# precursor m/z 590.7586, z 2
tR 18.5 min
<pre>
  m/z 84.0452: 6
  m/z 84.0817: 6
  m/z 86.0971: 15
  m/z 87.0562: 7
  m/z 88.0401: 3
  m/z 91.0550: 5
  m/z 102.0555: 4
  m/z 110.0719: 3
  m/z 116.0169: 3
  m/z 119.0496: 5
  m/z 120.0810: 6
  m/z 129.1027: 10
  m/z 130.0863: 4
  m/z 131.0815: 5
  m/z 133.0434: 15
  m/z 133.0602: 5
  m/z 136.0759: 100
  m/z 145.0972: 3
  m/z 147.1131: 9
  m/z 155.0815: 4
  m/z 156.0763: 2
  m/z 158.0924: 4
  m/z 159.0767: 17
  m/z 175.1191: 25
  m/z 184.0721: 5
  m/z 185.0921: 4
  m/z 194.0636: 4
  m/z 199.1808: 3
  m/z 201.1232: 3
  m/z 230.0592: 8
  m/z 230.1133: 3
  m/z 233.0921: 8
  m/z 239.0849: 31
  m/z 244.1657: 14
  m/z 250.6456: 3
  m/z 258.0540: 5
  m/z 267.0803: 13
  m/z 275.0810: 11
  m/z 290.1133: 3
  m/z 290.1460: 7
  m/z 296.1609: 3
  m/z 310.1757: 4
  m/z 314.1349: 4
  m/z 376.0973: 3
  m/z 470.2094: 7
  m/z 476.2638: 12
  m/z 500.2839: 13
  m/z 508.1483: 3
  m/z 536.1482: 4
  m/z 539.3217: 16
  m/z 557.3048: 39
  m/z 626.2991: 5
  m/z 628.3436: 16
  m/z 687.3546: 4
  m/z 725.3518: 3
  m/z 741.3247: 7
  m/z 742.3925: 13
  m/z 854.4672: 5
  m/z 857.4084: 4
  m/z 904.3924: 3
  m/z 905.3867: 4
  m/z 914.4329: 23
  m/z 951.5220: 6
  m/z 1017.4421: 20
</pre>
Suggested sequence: YCGDNAGPIDR [99%]
Modified residues: none
Formula: C48H73N15O18S
Calculated mass: 1179.4979 Da
Error: +4.0 ppm
Cleavages seen: 9 of 10
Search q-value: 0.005
Neutral mass: 1179.503 Da
Order taken from the database: P8-I9
Annotated peaks:
<pre>
  m/z 84.0452: 6 n/a
  m/z 84.0817: 6 n/a
  m/z 86.0971: 15 immonium L/I
  m/z 87.0562: 7 immonium N
  m/z 88.0401: 3 immonium D
  m/z 91.0550: 5 n/a
  m/z 102.0555: 4 n/a
  m/z 110.0719: 3 n/a
  m/z 116.0169: 3 n/a
  m/z 119.0496: 5 n/a
  m/z 120.0810: 6 n/a
  m/z 129.1027: 10 n/a
  m/z 130.0863: 4 n/a
  m/z 131.0815: 5 n/a
  m/z 133.0434: 15 n/a
  m/z 133.0602: 5 n/a
  m/z 136.0759: 100 immonium Y
  m/z 145.0972: 3 n/a
  m/z 147.1131: 9 n/a
  m/z 155.0815: 4 internal GP
  m/z 156.0763: 2 n/a
  m/z 158.0924: 4 y1-NH3
  m/z 159.0767: 17 n/a
  m/z 175.1191: 25 y1
  m/z 184.0721: 5 n/a
  m/z 185.0921: 4 n/a
  m/z 194.0636: 4 n/a
  m/z 199.1808: 3 n/a
  m/z 201.1232: 3 n/a
  m/z 230.0592: 8 n/a
  m/z 230.1133: 3 n/a
  m/z 233.0921: 8 n/a
  m/z 239.0849: 31 a2
  m/z 244.1657: 14 n/a
  m/z 250.6456: 3 n/a
  m/z 258.0540: 5 n/a
  m/z 267.0803: 13 b2
  m/z 275.0810: 11 n/a
  m/z 290.1133: 3 n/a
  m/z 290.1460: 7 y2
  m/z 296.1609: 3 n/a
  m/z 310.1757: 4 n/a
  m/z 314.1349: 4 n/a
  m/z 376.0973: 3 n/a
  m/z 470.2094: 7 n/a
  m/z 476.2638: 12 n/a
  m/z 500.2839: 13 y4
  m/z 508.1483: 3 n/a
  m/z 536.1482: 4 b5-NH3
  m/z 539.3217: 16 n/a
  m/z 557.3048: 39 y5
  m/z 626.2991: 5 n/a
  m/z 628.3436: 16 y6
  m/z 687.3546: 4 n/a
  m/z 725.3518: 3 y7-NH3
  m/z 741.3247: 7 n/a
  m/z 742.3925: 13 y7
  m/z 854.4672: 5 n/a
  m/z 857.4084: 4 y8
  m/z 904.3924: 3 n/a
  m/z 905.3867: 4 n/a
  m/z 914.4329: 23 y9
  m/z 951.5220: 6 n/a
  m/z 1017.4421: 20 y10
</pre>

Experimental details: For digestion, trypsin was used. For these spectra the fragmentation method was HCD.